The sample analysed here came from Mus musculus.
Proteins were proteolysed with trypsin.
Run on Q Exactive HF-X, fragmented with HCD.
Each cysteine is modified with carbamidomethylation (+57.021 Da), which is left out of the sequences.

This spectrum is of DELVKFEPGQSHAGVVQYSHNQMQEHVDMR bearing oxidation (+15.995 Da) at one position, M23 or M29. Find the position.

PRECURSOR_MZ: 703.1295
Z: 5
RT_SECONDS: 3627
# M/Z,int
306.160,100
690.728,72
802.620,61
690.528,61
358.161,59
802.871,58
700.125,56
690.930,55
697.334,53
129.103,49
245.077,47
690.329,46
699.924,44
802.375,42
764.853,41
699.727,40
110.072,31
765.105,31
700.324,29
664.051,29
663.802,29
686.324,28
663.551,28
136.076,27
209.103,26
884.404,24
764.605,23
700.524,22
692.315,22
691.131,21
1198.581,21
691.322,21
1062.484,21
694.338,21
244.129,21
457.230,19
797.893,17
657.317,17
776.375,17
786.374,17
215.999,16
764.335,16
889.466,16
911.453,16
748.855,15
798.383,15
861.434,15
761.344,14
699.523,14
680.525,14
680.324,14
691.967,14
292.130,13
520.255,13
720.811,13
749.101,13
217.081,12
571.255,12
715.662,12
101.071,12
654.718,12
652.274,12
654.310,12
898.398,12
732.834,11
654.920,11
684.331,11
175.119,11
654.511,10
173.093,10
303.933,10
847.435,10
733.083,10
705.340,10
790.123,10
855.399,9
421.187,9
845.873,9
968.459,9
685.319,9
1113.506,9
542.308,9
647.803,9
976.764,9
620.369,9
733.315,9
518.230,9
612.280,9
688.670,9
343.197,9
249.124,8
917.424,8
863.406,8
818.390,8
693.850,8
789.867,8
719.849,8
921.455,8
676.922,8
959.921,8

The fragment evidence, y2 at 306.160, y4 at 520.255 and y5 at 657.317, agrees with M23 but not with M29. The modification is assigned to M23: DELVKFEPGQSHAGVVQYSHNQM[+15.9949]QEHVDMR.

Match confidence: very high, 99%
Peak assignments: 101.071 [Q immonium], 110.072 [H immonium], 136.076 [Y immonium], 175.119 [y1], 217.081 [a2], 245.077 [b2], 306.160 [y2], 358.161 [b3], 421.187 [y3], 457.230 [b4], 520.255 [y4], 652.274 [y10^2], 654.310 [y28^5], 654.511 [y28^5 isotope], 657.317 [y5], 684.331 [b12^2], 690.329 [p-CH4SO^5], 690.528 [p-CH4SO^5 isotope], 690.728 [p-CH4SO^5 2nd isotope], 690.930 [p-CH4SO^5 3rd isotope], 691.967 [y17^3], 699.523 [p-H2O^5], 699.727 [p-NH3^5], 699.924 [p-NH3^5 isotope], 700.125 [p-NH3^5 2nd isotope], 700.324 [p-NH3^5 3rd isotope], 715.662 [y18^3], 719.849 [b13^2], 720.811 [y11^2], 761.344 [y19^3], 764.335 [y12^2], 797.893 [b15^2], 845.873 [y13^2], 847.435 [b16^2], 861.434 [b7], 884.404 [y23^3], 911.453 [b17^2]